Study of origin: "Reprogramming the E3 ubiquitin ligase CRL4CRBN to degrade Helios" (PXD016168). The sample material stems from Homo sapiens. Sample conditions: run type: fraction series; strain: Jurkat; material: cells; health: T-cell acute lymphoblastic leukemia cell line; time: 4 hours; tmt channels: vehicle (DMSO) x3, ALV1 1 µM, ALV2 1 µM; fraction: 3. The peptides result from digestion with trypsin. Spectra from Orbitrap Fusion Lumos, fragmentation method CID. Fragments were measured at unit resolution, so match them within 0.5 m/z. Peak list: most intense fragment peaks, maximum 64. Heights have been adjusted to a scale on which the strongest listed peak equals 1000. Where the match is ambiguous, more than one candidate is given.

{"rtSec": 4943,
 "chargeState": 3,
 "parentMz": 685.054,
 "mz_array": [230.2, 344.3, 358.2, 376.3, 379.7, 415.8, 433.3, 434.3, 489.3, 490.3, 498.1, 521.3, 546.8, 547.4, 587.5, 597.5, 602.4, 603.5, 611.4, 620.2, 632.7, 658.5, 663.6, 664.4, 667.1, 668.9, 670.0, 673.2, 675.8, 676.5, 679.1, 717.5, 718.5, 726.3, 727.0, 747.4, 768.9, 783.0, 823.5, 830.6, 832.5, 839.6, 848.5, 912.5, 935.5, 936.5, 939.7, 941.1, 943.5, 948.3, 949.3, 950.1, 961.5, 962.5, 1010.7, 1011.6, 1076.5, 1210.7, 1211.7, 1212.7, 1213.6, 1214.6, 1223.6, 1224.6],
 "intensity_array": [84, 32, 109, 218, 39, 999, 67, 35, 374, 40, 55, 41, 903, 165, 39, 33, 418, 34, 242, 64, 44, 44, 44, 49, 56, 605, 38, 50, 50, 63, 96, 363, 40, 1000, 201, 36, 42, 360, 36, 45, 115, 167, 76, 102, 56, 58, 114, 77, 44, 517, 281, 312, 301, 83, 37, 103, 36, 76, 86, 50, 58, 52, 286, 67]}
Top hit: [TMT6plex]-K[TMT6plex]QDFDEDDILK[TMT6plex]
Confidence: firm, 99%
PTMs: a TMT 6/10/11-plex tag on the N-terminus, a TMT 6/10/11-plex tag on K1 and a TMT 6/10/11-plex tag on K11
Formula: C83[13C]12H152N17[15N]3O29
Explained intensity: 67%
Bonds covered: 9 of 10
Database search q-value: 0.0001
Species: Homo sapiens
Order not fixed by the main ion series: Q2-D3
Fragment annotation: y(1)-H2O or b(2) 2+ at 358.2, y(1) at 376.3, b(3) 2+ at 415.8, y(2) at 489.3, y(2) iso1 at 490.3, b(5) 2+ at 546.8, b(1) at 587.5, y(3) at 602.4, y(3) iso1 at 603.5, b(6) 2+ at 611.4, b(7) 2+ at 668.9, precursor-H2O 3+ at 679.1, y(4) at 717.5, y(4) iso1 at 718.5, b(8) 2+ at 726.3, b(9) 2+ at 783.0, b(3) at 830.6, y(5) at 832.5, b(10) 2+ at 839.6, y(6)-H2O at 943.5, y(6) at 961.5, y(6) iso1 at 962.5, y(7) at 1076.5, y(8) at 1223.6, y(8) iso1 at 1224.6